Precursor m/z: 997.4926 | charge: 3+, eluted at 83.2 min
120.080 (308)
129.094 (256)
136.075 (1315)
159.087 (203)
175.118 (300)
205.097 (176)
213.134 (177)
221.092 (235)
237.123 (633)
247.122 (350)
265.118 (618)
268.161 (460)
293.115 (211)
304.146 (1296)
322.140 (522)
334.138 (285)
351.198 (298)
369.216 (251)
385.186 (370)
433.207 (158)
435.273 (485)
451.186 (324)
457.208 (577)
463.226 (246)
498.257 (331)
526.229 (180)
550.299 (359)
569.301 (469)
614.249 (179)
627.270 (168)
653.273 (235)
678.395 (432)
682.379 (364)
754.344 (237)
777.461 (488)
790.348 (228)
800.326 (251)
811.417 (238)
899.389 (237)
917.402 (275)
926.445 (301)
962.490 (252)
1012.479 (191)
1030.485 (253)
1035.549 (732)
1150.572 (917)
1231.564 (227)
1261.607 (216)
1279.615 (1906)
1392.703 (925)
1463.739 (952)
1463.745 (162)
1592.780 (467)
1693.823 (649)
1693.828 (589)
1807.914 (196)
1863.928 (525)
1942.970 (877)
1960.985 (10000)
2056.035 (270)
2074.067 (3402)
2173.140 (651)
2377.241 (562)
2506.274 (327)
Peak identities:
mz,ion
120.080,Imm-F
136.075,Imm-Y
175.118,y1
205.097,internal-GF
221.092,internal-GY
237.123,a2
265.118,b2
293.115,internal-YE
322.140,b3
334.138,internal-EGF
369.216,internal-PGLT
433.207,internal-EGFV
435.273,y3
451.186,internal-TGYE
498.257,internal-PGLTE
550.299,y4
614.249,b5
678.395,y5
777.461,y6
800.326,b7-H2O
899.389,b8-H2O
917.402,b8
1012.479,b9-H2O
1030.485,b9
1035.549,y8
1150.572,y9
1261.607,y10-H2O
1279.615,y10
1392.703,y11
1463.739,y12
1592.780,y13
1693.828,y14
1863.928,y16
1942.970,y17-H2O
1960.985,y17
2074.067,y18
2173.140,y19
2377.241,y21
2506.274,y22
ID: YTGYEGFVLPGLTEAIEDEEVKDFIR [confident]
PTMs: none | Molecular formula: C137H204N30O45 | Theoretical neutral mass: 2989.4597 Da | Error: -1.2 ppm | Neutral mass: 2989.456 Da | Order not shown by the fragments: Y1-T2, G6-F7, G11-L12, F24-I25

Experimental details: The enzyme used for digestion was trypsin.